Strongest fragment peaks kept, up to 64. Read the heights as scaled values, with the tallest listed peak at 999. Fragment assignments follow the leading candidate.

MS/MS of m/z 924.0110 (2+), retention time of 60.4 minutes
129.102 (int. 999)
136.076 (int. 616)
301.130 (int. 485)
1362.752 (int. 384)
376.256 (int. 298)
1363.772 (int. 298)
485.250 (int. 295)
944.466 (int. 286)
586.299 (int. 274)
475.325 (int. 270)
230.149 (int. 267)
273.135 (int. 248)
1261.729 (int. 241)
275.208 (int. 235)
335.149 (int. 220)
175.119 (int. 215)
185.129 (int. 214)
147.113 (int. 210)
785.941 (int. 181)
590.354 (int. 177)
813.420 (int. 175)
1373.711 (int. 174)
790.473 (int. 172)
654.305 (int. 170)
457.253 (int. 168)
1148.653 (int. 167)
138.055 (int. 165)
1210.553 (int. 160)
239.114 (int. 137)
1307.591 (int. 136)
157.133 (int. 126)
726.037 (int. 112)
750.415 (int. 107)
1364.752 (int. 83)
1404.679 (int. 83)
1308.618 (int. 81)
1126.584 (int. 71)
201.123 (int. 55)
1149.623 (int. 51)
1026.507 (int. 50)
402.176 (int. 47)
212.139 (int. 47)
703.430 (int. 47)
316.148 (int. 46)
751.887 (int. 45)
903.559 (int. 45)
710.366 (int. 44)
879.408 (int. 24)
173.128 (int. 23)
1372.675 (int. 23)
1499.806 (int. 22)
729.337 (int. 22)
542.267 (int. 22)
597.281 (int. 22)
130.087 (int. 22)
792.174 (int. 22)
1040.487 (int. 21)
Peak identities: [(147.113, "y1 +K"), (275.208, "y2 +K"), (376.256, "y3 +T"), (475.325, "y4 +V"), (590.354, "y5 +D"), (703.430, "y6 +L"), (790.473, "y7 +S"), (903.559, "y8 +L"), (1148.653, "y10 +NM"), (1261.729, "y11 +L"), (1362.752, "y12 +T"), (1499.806, "y13 +H"), (750.415, "y13^2"), (185.129, "b2 +AI"), (485.250, "b4 +YH"), (586.299, "b5 +T"), (813.420, "b7 +LN"), (944.466, "b8 +M"), (1372.675, "b12"), (129.102, "y1-H2O"), (130.087, "y1-NH3"), (1126.584, "b10-H2O"), (157.133, "a2"), (457.253, "a4"), (173.128, "internal LS-CO"), (201.123, "internal LS"), (212.139, "internal TK-H2O"), (230.149, "internal TK"), (239.114, "internal HT"), (273.135, "internal YH-CO"), (301.130, "internal YH"), (316.148, "internal SLD"), (402.176, "internal YHT"), (136.076, "immonium Y")]
Putative peptide: AIYHTLNMLSLDVTKK
Match probability: 99%
Molecular formula: C83H139N21O24S; Theoretical neutral mass: 1846.0023 Da; Error: +2.8 ppm; Neutral mass: 1846.007 Da

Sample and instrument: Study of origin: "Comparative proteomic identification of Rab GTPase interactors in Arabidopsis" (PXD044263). The sample was taken from Arabidopsis thaliana. Protease used: trypsin. The instrument used was Q Exactive.